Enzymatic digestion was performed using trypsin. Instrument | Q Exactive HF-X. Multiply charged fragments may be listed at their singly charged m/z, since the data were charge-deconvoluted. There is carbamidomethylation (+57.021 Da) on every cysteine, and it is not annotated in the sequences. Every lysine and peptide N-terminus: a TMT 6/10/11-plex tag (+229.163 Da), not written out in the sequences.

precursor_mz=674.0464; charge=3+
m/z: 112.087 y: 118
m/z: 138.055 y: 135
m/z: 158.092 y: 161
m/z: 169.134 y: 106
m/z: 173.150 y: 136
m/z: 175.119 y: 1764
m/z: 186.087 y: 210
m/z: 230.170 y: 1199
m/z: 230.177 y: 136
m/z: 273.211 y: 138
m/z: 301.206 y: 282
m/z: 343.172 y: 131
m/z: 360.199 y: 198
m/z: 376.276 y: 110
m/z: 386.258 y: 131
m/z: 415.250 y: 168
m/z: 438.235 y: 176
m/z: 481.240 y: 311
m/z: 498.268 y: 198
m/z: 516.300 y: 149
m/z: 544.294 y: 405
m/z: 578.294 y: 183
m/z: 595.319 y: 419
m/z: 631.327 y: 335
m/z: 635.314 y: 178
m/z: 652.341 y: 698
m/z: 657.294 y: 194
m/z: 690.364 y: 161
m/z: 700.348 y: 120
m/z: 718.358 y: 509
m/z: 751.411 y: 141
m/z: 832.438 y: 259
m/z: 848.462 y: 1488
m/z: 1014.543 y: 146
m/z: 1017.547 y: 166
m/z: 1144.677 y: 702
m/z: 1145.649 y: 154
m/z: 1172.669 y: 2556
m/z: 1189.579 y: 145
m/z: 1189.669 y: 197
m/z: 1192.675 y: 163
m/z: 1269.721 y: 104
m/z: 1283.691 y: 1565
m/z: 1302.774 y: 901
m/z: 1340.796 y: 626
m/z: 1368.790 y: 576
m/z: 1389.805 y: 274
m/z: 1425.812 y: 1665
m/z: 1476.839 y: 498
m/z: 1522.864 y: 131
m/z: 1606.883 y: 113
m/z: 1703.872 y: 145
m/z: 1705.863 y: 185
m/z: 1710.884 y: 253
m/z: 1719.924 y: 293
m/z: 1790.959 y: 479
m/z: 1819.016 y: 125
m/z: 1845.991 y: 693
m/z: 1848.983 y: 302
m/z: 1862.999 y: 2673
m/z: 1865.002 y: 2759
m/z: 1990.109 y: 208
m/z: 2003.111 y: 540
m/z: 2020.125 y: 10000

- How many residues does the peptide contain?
  Its length is 15 residues.

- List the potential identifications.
  ANESSPKPVGPPPER (prob. 99%)

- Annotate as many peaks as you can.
  112.087 [immonium R-NH3], 158.092 [y(1)-NH3], 175.119 [y(1)], 230.170 [whole tag], 273.211 [a(1)], 301.206 [b(1)], 415.250 [b(2)], 481.240 [y(4)-NH3], 498.268 [y(4)], 516.300 [a(3)], 544.294 [b(3)], 578.294 [y(5)-NH3], 595.319 [y(5)], 631.327 [b(4)], 635.314 [y(6)-NH3], 652.341 [y(6)], 690.364 [a(5)], 700.348 [b(5)-H2O], 718.358 [b(5)], 751.411 [y(7)], 848.462 [y(8)], 1144.677 [a(7)], 1172.669 [b(7)], 1269.721 [b(8)], 1302.774 [y(10)], 1340.796 [a(9)], 1368.790 [b(9)], 1389.805 [y(11)], 1425.812 [b(10)], 1476.839 [y(12)], 1522.864 [b(11)], 1719.924 [y(14)], 2020.125 [p]

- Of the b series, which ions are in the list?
  b1, b2, b3, b4, b5, b7, b8, b9, b10 and b11.

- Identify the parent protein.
  Allograft inflammatory factor 1-like (AIF1L, Q9BQI0), residues 130 to 144.

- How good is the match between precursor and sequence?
  Expected m/z 674.0458; deviation +0.9 ppm.